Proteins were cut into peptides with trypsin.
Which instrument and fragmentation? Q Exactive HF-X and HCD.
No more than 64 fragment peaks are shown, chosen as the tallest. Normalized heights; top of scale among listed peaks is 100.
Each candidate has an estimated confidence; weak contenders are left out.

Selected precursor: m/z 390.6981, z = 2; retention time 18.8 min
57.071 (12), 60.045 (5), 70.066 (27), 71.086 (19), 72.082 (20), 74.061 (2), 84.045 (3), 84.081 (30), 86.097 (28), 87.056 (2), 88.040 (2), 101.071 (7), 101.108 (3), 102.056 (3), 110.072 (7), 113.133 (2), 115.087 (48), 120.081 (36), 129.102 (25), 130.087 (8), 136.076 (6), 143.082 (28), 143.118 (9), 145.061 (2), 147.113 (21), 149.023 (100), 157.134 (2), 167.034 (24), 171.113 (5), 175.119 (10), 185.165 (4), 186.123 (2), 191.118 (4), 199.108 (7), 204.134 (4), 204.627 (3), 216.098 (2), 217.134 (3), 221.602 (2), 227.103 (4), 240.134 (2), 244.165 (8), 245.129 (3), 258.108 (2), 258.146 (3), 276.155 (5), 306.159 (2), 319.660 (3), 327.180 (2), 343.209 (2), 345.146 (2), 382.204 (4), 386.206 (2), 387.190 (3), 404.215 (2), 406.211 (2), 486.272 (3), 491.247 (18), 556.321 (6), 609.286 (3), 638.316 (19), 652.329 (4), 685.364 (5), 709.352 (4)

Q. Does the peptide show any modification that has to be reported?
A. Negative.

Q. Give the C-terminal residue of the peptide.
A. K (lysine).

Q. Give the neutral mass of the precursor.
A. It comes to 779.382 Da, via (m/z − 1.00728) × 2.

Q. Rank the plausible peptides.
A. AAFSQEK
Conf.: 0.99
Not ruled out: n/a

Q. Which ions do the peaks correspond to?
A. 60.045 -> immonium S, 84.045 -> immonium E-H2O, 84.081 -> immonium K-NH3, 101.071 -> immonium Q, 101.108 -> immonium K, 102.056 -> immonium E, 115.087 -> a2, 120.081 -> immonium F, 129.102 -> y1-H2O, 130.087 -> y1-NH3, 143.082 -> b2, 147.113 -> y1, 258.146 -> y2-H2O, 276.155 -> y2, 319.660 -> y5^2, 386.206 -> y3-H2O, 387.190 -> y3-NH3, 404.215 -> y3, 491.247 -> y4, 638.316 -> y5, 709.352 -> y6

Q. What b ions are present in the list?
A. b2.